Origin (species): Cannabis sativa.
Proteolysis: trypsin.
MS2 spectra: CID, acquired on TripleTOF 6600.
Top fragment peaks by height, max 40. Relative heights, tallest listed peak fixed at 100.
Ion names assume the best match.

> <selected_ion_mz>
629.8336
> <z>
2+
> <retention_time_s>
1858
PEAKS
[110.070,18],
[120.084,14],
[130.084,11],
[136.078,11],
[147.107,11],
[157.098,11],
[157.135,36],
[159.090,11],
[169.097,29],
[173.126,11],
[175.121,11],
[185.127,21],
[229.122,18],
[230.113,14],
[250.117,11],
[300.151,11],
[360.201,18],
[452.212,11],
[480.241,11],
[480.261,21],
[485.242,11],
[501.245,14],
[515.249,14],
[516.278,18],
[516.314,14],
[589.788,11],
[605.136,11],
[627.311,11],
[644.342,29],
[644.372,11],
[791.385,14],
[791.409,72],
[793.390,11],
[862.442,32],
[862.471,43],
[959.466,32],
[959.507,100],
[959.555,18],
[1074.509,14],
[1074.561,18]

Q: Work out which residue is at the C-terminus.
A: Arginine, R.

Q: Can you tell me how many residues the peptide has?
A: It has 12 residues.

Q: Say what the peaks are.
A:
int. GV: 157.098
a2: 157.135
int. PA: 169.097
y1: 175.121
b2: 185.127
b3: 300.151
y3: 360.201
y9(2+): 480.261
int. PAFQG: 501.245
y5: 516.278
y6-NH3: 627.311
y6: 644.342
y7: 791.409
y8: 862.442
y9: 959.507
y10: 1074.509

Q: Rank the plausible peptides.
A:
#1 ALDPAFQGVGQR (99%)

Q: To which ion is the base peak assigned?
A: mz=959.507; ion=y9; description=the last 9 residues (PAFQGVGQR), charge 1+